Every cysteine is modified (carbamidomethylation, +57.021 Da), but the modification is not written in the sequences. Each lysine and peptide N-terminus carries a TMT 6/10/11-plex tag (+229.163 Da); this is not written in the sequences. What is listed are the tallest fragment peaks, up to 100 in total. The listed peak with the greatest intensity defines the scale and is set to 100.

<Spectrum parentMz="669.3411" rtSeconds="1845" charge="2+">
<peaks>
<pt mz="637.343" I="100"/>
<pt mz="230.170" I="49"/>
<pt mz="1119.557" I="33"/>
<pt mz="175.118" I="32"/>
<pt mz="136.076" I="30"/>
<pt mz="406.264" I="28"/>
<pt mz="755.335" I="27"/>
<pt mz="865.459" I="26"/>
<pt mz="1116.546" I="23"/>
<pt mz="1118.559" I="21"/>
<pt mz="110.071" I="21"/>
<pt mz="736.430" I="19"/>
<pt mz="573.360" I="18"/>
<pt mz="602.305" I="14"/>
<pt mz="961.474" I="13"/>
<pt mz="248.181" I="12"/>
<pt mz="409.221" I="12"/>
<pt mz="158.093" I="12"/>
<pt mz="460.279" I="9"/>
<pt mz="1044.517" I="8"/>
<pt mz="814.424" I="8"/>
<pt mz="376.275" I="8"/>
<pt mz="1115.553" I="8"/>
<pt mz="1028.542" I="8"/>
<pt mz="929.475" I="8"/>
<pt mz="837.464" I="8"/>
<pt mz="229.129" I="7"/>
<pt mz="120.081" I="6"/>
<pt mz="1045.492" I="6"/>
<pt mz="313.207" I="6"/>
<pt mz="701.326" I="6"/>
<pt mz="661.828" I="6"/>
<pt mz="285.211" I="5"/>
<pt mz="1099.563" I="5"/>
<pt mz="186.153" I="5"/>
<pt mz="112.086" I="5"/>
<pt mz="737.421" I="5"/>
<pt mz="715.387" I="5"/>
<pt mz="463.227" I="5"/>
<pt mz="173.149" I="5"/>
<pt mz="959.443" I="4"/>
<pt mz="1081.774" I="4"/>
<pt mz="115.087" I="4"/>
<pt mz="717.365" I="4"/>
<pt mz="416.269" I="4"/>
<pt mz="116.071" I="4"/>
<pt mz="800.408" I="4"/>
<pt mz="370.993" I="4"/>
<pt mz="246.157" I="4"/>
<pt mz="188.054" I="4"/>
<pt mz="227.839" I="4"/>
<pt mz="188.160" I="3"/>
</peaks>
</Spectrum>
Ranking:
1. M[Oxidation]FLYEYAR [confident]
PTMs: oxidation on M1 | Formula: C60[13C]4H93N12[15N]O16S | Calculated mass: 1336.6688 Da | Precursor error: -0.9 ppm | Share of listed intensity explained: 51% | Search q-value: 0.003 | Source protein: Albumin (ALB, P02768) | Protein positions: 353-360 | Organism: Homo sapiens | Order not shown by the fragments: none
Peak identities:
112.086 → Imm-R-NH3
120.081 → Imm-F
136.076 → Imm-Y
158.093 → y1-NH3
175.118 → y1
229.129 → y2-NH3
230.170 → intact tag
246.157 → y2
409.221 → y3
460.279 → b2-CH4SO
573.360 → b3-CH4SO
637.343 → precursor-CH4SO++
701.326 → y5
736.430 → b4-CH4SO
800.408 → b4
814.424 → y6
929.475 → b5
961.474 → y7
1099.563 → b7-CH4SO

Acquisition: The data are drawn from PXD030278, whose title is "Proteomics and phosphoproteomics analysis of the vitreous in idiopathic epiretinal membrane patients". Sampled organism(s): Homo sapiens. The digesting enzyme was trypsin. Fragmentation: HCD; instrument: Orbitrap Exploris 480.